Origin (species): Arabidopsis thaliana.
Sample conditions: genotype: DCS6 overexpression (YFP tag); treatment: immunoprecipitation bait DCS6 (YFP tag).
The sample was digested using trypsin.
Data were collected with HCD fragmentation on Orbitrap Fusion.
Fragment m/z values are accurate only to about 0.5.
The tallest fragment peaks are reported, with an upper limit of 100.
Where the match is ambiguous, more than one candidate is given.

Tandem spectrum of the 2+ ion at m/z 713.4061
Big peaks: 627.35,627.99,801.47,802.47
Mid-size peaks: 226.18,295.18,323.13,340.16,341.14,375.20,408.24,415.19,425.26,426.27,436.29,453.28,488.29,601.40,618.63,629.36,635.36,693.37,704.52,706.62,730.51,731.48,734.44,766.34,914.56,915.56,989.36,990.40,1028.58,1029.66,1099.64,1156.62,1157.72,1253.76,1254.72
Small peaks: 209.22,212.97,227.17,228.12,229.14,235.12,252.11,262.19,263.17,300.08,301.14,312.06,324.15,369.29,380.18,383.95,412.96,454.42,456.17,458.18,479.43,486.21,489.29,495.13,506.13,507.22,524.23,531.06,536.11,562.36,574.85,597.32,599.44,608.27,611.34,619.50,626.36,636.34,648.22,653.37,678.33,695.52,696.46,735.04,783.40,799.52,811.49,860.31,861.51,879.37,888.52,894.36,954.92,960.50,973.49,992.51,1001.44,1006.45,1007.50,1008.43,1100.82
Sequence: ATPGANIAELIISR (prob. 99%)
Mods: none
Precursor error: -0.8 ppm
Intensity explained: 50%
Bonds covered: 11 of 13
From protein: Ribonuclease TUDOR 2 (TSN2, Q9FLT0)
Cleavage: one end was not made by the enzyme
Stretches of unproven order: A1-T2, S13-R14
Matched peaks: 252.11 -> b3-18, 262.19 -> y2, 375.20 -> y3, 380.18 -> b5-18, 488.29 -> y4, 489.29 -> y4 isotope, 495.13 -> b6-17, 597.32 -> a7, 601.40 -> y5, 608.27 -> b7-17, 627.35 -> y12(2+), 678.33 -> b8-18, 730.51 -> y6, 731.48 -> y6 isotope, 801.47 -> y7, 802.47 -> y7 isotope, 914.56 -> y8, 915.56 -> y8 isotope, 1028.58 -> y9, 1029.66 -> y9 isotope, 1099.64 -> y10, 1100.82 -> y10 isotope, 1156.62 -> y11, 1157.72 -> y11 isotope, 1253.76 -> y12, 1254.72 -> y12 isotope